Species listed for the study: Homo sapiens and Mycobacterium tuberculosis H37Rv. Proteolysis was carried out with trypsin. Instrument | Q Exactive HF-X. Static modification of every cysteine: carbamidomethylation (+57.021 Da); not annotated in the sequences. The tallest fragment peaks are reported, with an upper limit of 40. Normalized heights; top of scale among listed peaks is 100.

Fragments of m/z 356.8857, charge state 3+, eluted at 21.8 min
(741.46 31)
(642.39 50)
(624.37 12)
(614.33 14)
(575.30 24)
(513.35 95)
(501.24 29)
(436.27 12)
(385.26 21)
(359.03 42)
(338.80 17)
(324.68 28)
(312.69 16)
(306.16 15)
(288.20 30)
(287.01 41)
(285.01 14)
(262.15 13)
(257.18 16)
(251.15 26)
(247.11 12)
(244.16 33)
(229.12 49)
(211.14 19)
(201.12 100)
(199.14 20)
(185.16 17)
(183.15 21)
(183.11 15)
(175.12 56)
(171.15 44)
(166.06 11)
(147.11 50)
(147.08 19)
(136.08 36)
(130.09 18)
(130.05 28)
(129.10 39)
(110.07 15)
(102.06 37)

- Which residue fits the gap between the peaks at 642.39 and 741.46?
  A difference of 99.07 is observed; it matches valine (V), residue mass 99.07.

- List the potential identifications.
  VEVVEPLRK
Probability correct: 99%
Also possible: n/a

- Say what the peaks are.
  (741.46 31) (y6+)
(642.39 50) (y5+)
(624.37 12) (?)
(614.33 14) (?)
(575.30 24) (?)
(513.35 95) (y4+)
(501.24 29) (?)
(436.27 12) (?)
(385.26 21) (?)
(359.03 42) (?)
(338.80 17) (?)
(324.68 28) (?)
(312.69 16) (y5-H2O++)
(306.16 15) (?)
(288.20 30) (?)
(287.01 41) (?)
(285.01 14) (?)
(262.15 13) (?)
(257.18 16) (y4++)
(251.15 26) (?)
(247.11 12) (?)
(244.16 33) (?)
(229.12 49) (b2+)
(211.14 19) (?)
(201.12 100) (a2+)
(199.14 20) (?)
(185.16 17) (?)
(183.15 21) (?)
(183.11 15) (?)
(175.12 56) (?)
(171.15 44) (?)
(166.06 11) (?)
(147.11 50) (y1+)
(147.08 19) (?)
(136.08 36) (?)
(130.09 18) (y1-NH3+)
(130.05 28) (?)
(129.10 39) (y1-H2O+)
(110.07 15) (?)
(102.06 37) (imm(E))

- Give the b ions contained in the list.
  b2.

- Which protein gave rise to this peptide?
  Conserved protein (Rv3169, O53319, Mycobacterium tuberculosis), residues 95 to 103.

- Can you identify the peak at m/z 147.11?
  m/z 147.11 represents y1+, namely the last residue (K), charge 1+.

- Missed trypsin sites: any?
  1 altogether: after R8.